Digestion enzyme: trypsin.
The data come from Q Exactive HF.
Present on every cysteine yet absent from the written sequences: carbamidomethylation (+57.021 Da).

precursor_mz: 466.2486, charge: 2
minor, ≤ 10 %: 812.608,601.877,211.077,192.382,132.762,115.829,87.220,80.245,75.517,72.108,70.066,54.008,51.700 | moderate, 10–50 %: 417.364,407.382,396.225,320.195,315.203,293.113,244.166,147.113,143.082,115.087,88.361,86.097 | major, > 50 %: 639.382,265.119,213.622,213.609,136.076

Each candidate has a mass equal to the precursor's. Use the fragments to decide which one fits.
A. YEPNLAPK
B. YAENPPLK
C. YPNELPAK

The answer is A.

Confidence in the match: 0.99
Matched peaks: 70.066: immonium P; 86.097: immonium L/I; 136.076: immonium Y; 147.113: y1+; 244.166: y2+; 265.119: a2+; 293.113: b2+; 315.203: y3+; 320.195: y6++; 396.225: int. PNLA; 639.382: y6+